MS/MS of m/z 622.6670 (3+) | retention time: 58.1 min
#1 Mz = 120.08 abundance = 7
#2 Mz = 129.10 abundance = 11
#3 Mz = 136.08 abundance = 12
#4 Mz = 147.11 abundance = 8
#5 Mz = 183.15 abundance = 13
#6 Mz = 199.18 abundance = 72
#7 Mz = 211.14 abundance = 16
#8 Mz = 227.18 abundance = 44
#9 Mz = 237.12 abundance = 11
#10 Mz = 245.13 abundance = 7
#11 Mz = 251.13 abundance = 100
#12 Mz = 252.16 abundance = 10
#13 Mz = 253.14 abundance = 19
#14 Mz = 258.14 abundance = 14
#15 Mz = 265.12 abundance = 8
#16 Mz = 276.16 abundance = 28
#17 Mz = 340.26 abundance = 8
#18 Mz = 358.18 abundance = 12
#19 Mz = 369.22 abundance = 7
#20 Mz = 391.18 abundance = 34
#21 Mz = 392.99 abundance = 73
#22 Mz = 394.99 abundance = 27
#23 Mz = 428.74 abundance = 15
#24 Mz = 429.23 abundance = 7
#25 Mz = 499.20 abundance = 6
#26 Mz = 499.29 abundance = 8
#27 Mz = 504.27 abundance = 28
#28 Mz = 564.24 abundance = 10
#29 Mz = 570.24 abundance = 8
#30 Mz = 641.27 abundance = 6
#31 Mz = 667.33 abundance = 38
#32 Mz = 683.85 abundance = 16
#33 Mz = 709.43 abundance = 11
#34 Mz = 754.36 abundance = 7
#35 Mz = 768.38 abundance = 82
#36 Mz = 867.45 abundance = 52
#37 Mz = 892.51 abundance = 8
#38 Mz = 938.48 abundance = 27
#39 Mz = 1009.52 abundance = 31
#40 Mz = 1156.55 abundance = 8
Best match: LILC(+57.02)PLM(+15.99)AAVTYIDEK
Match probability: 0.90
Modified residues: carbamidomethylation on C4 and oxidation on M7; Formula: C84H140N18O25S2; Mass error: +6.1 ppm; Intensity explained: 63%; Cleavages seen: 13 of 15; Organism: Homo sapiens; Residues whose order the peaks leave open: P5-L6
Labelled peaks:
- 129.10: y1-H2O
- 136.08: imm Y
- 147.11: y1
- 183.15: int PL-CO
- 199.18: a2
- 211.14: int PL
- 227.18: b2
- 237.12: int TY-CO
- 258.14: y2-H2O
- 265.12: int TY
- 276.16: y2
- 340.26: b3
- 358.18: int PLM(+15.99)
- 391.18: y3
- 504.27: y4
- 667.33: y5
- 683.85: y12++
- 768.38: y6
- 867.45: y7
- 938.48: y8
- 1009.52: y9
- 1156.55: y10

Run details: Biological source: Homo sapiens. The enzyme used for digestion was trypsin. The experiment used HCD for fragmentation.